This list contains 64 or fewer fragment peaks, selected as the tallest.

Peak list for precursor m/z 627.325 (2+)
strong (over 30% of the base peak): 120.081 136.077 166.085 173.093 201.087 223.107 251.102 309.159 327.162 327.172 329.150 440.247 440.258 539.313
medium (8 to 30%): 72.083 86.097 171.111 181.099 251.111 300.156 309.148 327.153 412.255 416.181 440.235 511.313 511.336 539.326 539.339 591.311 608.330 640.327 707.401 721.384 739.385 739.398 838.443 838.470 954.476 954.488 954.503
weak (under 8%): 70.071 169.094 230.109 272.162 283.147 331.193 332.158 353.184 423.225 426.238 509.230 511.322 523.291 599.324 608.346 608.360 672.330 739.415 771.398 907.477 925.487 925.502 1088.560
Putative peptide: AEVPTQLVSYF [almost certain]
Modifications: none | Formula: C59H88N12O18 | Monoisotopic mass: 1252.6340 Da | Explained intensity: 43% | Bond coverage: 6 of 10 | Protein's organism: Homo sapiens | Measured neutral mass: 1252.635 Da
Annotation: 201.087 is b2, 166.085 is y1, 136.077 is imm Y, 440.247 is internal PTQL, 329.150 is y2, 173.093 is a2, 120.081 is imm F, 72.083 is imm V, 739.398 is b7, 838.470 is b8, 300.156 is b3, 954.488 is y8, 86.097 is imm L/I, 416.181 is y3, 721.384 is b7-H2O, 426.238 is internal VPTQ, 907.477 is b9-H2O, 272.162 is a3, 1088.560 is b10, 925.502 is b9

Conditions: The sample comes from Homo sapiens. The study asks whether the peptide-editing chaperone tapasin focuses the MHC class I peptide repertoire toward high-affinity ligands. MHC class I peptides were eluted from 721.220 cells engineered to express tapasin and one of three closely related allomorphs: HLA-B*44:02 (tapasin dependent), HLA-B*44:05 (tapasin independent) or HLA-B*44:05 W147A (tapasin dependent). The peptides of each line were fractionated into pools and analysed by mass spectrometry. The sample: strain: LCL 721.220; material: B-lymphoblast cell line; genotype: HLA-B*44:05 W147A mutant with tapasin; extract: MHC class I immunoaffinity purified peptides, acid eluted; fraction: 1. Protease digestion: not performed. Mass spectrometer used: TripleTOF 5600.